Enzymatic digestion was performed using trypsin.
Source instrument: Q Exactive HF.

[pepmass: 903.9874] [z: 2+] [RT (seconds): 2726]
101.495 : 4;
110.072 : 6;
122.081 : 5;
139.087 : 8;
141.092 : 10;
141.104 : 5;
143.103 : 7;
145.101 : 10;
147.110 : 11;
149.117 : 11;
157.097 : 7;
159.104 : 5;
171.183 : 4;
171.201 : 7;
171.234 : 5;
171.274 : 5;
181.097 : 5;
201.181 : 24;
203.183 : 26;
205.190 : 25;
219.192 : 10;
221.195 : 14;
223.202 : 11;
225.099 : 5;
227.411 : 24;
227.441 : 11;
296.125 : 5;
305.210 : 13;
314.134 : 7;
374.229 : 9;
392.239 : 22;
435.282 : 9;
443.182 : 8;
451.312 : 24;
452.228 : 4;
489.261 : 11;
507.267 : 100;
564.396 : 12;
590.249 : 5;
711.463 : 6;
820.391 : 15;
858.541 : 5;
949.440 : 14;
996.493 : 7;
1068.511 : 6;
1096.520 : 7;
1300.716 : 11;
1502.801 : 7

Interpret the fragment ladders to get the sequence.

The precursor at m/z 903.9874, charge 2+, has a neutral mass of 1805.960 Da.

y series (read from the C-terminus; start 19.018, water plus a proton):
y1 451.312: +432.294 = K(+304.21)
y2 564.396: +113.084 = L/I
y3 711.463: +147.067 = F
y4 858.541: +147.078 = F
y? 1300.716: +442.175 = a gap that this step does not resolve
MH+ minus the last y ion: 506.25 = a gap that may be D + S, after taking off the terminal +304.21 (this step gives no order)

b ladder (N-terminus first), start = proton (1.007):
b1 392.239: +391.232 = S with the terminal +304.21
b2 507.267: +115.028 = D
b? 820.391: +313.124 = a gap that this step does not resolve
b? 949.440: +129.049 = E
b? 1096.520: +147.080 = F
Beyond the last b ion, up to the whole peptide (MH+, less water): 692.44 = a gap that this step does not resolve

So far the sequence reads [+304.2054]-SD<313.124>EFFLK[+304.2054], with masses in place of the unread parts. L stands for leucine or isoleucine, which have the same mass.

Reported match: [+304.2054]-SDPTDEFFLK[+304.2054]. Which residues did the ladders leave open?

The gap of 313.124 is PTD, calculated 313.127.
The peptide's calculated mass is 1805.966 Da.

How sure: very strong
Explained peaks:
507.267  b2
451.312  y1
392.239  b1
820.391  b5
949.440  b6
305.210  tag ion
564.396  y2
1300.716  y8
489.261  b2-H2O
1096.520  b7
314.134  int DPT
711.463  y3
1068.511  a7
858.541  y4